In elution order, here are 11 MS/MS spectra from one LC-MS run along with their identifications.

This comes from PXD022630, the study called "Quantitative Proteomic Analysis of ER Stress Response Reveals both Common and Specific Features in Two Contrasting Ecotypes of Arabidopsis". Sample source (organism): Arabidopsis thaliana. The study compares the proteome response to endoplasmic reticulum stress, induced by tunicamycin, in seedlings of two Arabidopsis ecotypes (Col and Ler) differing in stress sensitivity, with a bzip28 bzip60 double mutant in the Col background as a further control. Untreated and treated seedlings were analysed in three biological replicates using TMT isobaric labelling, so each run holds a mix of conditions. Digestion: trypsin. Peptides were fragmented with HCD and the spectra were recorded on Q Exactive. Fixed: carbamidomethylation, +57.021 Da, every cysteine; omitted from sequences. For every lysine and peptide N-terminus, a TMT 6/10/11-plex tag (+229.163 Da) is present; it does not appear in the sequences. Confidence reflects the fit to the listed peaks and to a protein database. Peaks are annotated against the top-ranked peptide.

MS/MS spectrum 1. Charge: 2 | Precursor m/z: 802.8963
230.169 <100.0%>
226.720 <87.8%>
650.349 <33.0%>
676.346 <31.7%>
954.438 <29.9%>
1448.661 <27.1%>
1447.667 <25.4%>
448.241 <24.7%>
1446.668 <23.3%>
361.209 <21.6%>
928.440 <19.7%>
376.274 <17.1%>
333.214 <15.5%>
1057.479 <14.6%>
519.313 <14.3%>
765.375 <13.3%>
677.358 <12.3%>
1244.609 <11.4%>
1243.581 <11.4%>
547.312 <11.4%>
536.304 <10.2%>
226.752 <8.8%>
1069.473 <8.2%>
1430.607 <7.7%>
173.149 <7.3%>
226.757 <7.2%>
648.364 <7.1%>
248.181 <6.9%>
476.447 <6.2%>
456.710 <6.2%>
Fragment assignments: 230.169 -> tag ion; 333.214 -> a1; 361.209 -> b1; 376.274 -> y1; 448.241 -> b2; 519.313 -> a3; 536.304 -> y2; 547.312 -> b3; 648.364 -> a4; 650.349 -> y3; 676.346 -> b4; 677.358 -> b4 13C; 765.375 -> y4; 928.440 -> y5; 954.438 -> b6; 1057.479 -> y6; 1243.581 -> y8
Leading candidate: MSVEYDNCK isolated at M+1
Confidence: 99%

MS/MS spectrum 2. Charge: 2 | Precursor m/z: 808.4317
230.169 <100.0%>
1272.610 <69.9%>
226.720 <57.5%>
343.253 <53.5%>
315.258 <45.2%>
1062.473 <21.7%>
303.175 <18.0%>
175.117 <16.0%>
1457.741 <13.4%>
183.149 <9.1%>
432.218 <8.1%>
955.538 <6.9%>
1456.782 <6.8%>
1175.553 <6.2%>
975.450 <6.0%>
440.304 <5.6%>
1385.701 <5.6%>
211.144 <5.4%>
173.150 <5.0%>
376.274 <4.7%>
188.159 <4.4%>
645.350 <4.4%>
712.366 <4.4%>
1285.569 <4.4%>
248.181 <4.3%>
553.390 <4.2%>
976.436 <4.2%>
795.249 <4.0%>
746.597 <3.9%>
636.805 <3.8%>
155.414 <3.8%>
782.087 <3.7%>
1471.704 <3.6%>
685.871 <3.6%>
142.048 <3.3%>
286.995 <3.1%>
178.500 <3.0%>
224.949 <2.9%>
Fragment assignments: 175.117 -> y1; 183.149 -> PI-CO internal; 211.144 -> PI internal; 230.169 -> tag ion; 303.175 -> y2; 315.258 -> a1; 343.253 -> b1; 432.218 -> y3; 440.304 -> b2; 553.390 -> b3; 636.805 -> y13²⁺; 955.538 -> b9; 975.450 -> y10; 1062.473 -> y11; 1175.553 -> y12; 1272.610 -> y13
Leading candidate: LPISGGGSGVEEQR isolated at M+1
Confidence: 99%

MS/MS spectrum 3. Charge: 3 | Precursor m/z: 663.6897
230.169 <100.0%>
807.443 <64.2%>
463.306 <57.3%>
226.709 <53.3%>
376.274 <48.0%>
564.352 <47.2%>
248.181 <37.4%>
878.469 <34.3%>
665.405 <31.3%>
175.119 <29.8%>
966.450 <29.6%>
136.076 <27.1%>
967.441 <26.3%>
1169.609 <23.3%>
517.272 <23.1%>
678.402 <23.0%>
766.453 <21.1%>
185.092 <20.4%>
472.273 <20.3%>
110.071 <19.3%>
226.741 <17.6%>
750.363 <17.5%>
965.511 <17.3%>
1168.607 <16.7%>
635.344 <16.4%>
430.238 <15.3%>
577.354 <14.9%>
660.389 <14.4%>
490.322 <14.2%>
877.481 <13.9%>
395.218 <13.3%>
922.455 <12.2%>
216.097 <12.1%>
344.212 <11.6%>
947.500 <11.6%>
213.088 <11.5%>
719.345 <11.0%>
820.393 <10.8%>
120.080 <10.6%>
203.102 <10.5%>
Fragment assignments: 120.080 -> Imm-F; 185.092 -> TT-H2O internal; 203.102 -> TT internal; 216.097 -> SQ internal; 230.169 -> tag ion; 376.274 -> y1; 463.306 -> y2; 490.322 -> b2; 564.352 -> y3; 577.354 -> b3; 660.389 -> b4-H2O; 665.405 -> y4; 678.402 -> b4; 766.453 -> y5; 807.443 -> b5; 877.481 -> y6-H2O; 878.469 -> b6; 947.500 -> b7-H2O; 965.511 -> b7
Leading candidate: FLSTEASQETTTSK isolated at M+1
Confidence: 99%

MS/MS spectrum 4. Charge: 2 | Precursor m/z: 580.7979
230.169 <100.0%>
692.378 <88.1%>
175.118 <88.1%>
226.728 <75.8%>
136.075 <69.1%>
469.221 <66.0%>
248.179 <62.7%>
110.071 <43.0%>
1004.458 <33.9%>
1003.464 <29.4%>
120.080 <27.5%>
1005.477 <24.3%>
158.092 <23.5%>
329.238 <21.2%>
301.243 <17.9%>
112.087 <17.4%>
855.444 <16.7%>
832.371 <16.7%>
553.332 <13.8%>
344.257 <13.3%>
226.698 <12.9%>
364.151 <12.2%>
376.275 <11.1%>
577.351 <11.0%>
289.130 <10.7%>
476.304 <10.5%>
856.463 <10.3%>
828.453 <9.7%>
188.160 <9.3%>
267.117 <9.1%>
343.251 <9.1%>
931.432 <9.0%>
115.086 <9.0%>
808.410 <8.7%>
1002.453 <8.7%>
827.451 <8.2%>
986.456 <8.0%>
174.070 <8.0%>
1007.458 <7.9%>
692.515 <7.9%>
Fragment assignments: 112.087 -> Imm-R-NH3; 120.080 -> Imm-F; 136.075 -> Imm-Y; 158.092 -> y1-NH3; 175.118 -> y1; 230.169 -> tag ion; 289.130 -> y2-NH3; 301.243 -> a1; 329.238 -> b1; 364.151 -> FTD internal; 469.221 -> y3; 476.304 -> b2; 577.351 -> b3; 692.378 -> b4; 827.451 -> a5; 832.371 -> y6; 855.444 -> b5
Leading candidate: VFTDYMR
Confidence: 99%

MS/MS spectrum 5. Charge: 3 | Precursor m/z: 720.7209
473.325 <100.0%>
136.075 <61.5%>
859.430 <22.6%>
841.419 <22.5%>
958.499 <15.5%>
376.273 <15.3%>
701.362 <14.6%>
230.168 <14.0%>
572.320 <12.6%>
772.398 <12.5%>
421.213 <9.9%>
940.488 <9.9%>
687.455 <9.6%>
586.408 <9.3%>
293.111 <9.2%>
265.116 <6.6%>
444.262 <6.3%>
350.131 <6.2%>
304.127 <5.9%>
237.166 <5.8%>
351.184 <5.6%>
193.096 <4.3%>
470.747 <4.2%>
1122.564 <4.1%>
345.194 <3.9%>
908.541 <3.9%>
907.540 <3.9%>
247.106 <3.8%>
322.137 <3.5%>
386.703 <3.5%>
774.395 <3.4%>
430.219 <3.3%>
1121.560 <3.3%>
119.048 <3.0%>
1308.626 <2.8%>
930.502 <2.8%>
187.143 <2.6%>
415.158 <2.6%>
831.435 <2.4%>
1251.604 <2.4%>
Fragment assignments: 136.075 -> Imm-Y; 230.168 -> tag ion; 237.166 -> y2²⁺; 247.106 -> YT-H2O internal; 265.116 -> YT internal; 293.111 -> YE internal; 304.127 -> GYT-H2O internal; 322.137 -> GYT internal; 345.194 -> b1; 350.131 -> YEG internal; 376.273 -> y1; 444.262 -> b2; 473.325 -> y2; 572.320 -> b3; 586.408 -> y3; 687.455 -> y4; 701.362 -> b4; 772.398 -> b5; 831.435 -> a6; 841.419 -> b6-H2O; 859.430 -> b6; 907.540 -> y6; 908.541 -> y6 13C; 930.502 -> a7; 940.488 -> b7-H2O; 958.499 -> b7; 1121.560 -> b8; 1122.564 -> b8 13C
Leading candidate: DVQEASVYEGYTLPK isolated at M+3
Confidence: 99%

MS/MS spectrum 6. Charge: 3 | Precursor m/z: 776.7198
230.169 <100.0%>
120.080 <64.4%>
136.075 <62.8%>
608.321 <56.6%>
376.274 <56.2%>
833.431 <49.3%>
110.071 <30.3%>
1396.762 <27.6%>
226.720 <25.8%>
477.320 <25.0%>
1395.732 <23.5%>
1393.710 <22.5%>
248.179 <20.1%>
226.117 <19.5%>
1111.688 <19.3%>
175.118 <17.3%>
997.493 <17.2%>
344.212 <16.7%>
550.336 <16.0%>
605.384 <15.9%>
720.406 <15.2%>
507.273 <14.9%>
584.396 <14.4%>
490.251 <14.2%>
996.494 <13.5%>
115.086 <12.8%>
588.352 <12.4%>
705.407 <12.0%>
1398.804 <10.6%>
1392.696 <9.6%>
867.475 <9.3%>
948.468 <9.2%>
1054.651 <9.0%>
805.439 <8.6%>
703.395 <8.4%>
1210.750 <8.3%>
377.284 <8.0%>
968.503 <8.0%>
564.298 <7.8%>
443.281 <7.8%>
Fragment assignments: 120.080 -> Imm-F; 136.075 -> Imm-Y; 226.117 -> PQ internal; 230.169 -> tag ion; 344.212 -> b1; 376.274 -> y1; 477.320 -> y2; 490.251 -> b2-NH3; 507.273 -> b2; 588.352 -> y3-NH3; 605.384 -> y3; 608.321 -> b3; 720.406 -> y4; 805.439 -> a5; 833.431 -> b5; 867.475 -> y5; 968.503 -> a6; 996.494 -> b6; 997.493 -> b6 13C
Leading candidate: NYTPQYFAEDFDQTK isolated at M+3
Confidence: 99%

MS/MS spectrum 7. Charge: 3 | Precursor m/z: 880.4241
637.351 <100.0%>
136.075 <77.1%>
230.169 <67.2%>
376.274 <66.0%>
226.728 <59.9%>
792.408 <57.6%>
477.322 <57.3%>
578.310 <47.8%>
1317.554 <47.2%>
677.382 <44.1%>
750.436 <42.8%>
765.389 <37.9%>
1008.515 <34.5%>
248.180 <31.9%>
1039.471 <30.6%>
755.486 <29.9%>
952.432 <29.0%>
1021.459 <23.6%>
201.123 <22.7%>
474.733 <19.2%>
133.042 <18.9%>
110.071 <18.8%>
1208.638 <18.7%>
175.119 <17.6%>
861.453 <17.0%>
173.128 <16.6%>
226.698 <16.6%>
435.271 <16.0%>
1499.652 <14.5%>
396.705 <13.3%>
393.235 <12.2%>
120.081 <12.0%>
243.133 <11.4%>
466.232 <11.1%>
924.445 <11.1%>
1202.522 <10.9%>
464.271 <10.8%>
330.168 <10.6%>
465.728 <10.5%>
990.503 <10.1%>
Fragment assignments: 133.042 -> Imm-C(cam); 136.075 -> Imm-Y; 173.128 -> LS-CO internal; 201.123 -> LS internal; 230.169 -> tag ion; 243.133 -> LE internal; 330.168 -> SLE internal; 376.274 -> y1; 393.235 -> b1; 464.271 -> b2; 477.322 -> y2; 578.310 -> b3; 637.351 -> y3; 677.382 -> b4; 750.436 -> y4; 792.408 -> b5; 861.453 -> y5-H2O; 924.445 -> a6; 952.432 -> b6; 990.503 -> y6-H2O; 1008.515 -> y6; 1021.459 -> b7-H2O; 1039.471 -> b7; 1202.522 -> b8; 1208.638 -> y8; 1317.554 -> b9; 1499.652 -> b11-H2O
Leading candidate: YANVDCSYDLSLEELCTK isolated at M+1
Confidence: 99%

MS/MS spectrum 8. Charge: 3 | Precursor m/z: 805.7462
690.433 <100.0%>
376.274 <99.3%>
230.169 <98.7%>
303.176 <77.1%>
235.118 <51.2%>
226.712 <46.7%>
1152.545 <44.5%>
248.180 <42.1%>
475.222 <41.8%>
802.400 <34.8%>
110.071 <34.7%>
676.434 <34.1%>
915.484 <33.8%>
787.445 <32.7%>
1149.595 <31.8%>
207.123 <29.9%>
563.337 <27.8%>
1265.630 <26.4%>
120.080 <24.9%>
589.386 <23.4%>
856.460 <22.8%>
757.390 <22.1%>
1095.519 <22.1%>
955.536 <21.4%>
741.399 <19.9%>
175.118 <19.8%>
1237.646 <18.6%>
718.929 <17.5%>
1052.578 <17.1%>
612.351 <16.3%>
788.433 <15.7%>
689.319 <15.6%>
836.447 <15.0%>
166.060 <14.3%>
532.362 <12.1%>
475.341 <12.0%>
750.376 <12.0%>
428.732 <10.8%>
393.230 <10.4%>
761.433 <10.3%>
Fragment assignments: 110.071 -> Imm-H; 175.118 -> y1; 207.123 -> PH-CO internal; 230.169 -> tag ion; 235.118 -> PH internal; 303.176 -> y2; 393.230 -> b1; 475.222 -> y4; 563.337 -> b3; 689.319 -> y6; 750.376 -> b12²⁺; 802.400 -> y7; 836.447 -> b5; 915.484 -> y8; 1095.519 -> b8; 1149.595 -> y10; 1152.545 -> b9; 1237.646 -> a10; 1265.630 -> b10
Leading candidate: YGLLCGSDGLPHLIVN[Deamidated]GDQR isolated at M+1
Confidence: 90%

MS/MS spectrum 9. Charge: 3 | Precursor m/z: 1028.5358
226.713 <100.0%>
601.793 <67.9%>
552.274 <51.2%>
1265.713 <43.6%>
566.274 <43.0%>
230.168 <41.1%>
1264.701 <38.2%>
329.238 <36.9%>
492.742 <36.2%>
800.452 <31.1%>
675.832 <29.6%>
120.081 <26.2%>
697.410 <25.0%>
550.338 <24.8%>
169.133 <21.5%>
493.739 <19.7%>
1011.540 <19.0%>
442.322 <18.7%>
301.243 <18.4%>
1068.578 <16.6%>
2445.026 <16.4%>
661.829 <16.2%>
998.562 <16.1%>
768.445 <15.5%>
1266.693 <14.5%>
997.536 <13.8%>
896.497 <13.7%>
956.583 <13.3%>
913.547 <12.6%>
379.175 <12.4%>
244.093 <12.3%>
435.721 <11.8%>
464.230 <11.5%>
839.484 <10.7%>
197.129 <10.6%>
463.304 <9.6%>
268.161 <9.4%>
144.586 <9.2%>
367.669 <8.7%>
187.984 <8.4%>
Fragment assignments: 120.081 -> Imm-F; 230.168 -> tag ion; 244.093 -> GEG internal; 268.161 -> GIP internal; 379.175 -> b4²⁺; 435.721 -> b5²⁺; 463.304 -> y2; 464.230 -> b6²⁺; 492.742 -> b7²⁺; 550.338 -> y3; 566.274 -> b8²⁺; 601.793 -> b9²⁺; 697.410 -> y4; 768.445 -> y5; 839.484 -> y6; 896.497 -> y7; 997.536 -> y8; 1068.578 -> y9; 1264.701 -> y11; 1265.713 -> y11 13C
Leading candidate: EHNM[Oxidation]LGGFAFIGEGIPVATGAAFSSK isolated at M+1
Confidence: 99%

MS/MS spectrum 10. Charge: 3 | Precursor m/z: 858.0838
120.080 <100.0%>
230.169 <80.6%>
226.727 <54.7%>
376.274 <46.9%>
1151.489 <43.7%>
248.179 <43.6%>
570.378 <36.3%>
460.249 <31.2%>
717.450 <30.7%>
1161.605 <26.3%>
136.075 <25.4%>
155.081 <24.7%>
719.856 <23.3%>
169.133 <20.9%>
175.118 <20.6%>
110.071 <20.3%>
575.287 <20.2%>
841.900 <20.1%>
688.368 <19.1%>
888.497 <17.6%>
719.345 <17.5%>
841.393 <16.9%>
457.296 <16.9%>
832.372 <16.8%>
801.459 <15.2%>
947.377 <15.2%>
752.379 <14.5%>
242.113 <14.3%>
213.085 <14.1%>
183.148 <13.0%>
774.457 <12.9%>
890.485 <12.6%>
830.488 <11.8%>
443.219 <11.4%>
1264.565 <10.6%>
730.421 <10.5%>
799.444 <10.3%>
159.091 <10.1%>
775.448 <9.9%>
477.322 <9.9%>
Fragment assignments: 120.080 -> Imm-F; 175.118 -> y1; 230.169 -> tag ion; 443.219 -> y4-NH3; 457.296 -> b2; 460.249 -> y4; 570.378 -> b3; 717.450 -> b4; 774.457 -> b5; 775.448 -> b5 13C; 832.372 -> y7; 888.497 -> b6; 1151.489 -> y10; 1161.605 -> b9; 1264.565 -> y11
Leading candidate: NLLFGNSGEFLGFDENEPTSR
Confidence: 99%

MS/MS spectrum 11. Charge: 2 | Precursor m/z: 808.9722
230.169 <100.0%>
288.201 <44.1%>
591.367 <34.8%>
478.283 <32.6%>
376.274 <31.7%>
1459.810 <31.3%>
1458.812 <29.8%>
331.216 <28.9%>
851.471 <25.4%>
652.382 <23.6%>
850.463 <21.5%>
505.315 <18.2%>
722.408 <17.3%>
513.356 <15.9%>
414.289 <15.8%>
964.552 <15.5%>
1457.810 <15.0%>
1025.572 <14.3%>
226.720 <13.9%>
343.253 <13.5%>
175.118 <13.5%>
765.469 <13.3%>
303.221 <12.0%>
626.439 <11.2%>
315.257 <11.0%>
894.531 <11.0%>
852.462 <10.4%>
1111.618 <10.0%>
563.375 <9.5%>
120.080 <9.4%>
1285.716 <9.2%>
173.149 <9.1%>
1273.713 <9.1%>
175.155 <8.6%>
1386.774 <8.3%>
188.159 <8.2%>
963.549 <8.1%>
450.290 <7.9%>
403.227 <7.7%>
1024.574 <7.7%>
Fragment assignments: 120.080 -> Imm-F; 230.169 -> tag ion; 303.221 -> a1; 331.216 -> b1; 376.274 -> y1; 450.290 -> a2; 478.283 -> b2; 505.315 -> y2; 563.375 -> a3; 591.367 -> b3; 652.382 -> y3; 722.408 -> b4; 765.469 -> y4; 850.463 -> b5; 851.471 -> b5 13C; 852.462 -> b5 13C2; 963.549 -> b6; 964.552 -> b6 13C; 1024.574 -> y6; 1025.572 -> y6 13C
Leading candidate: TFLMQLFEK isolated at M+2
Confidence: 99%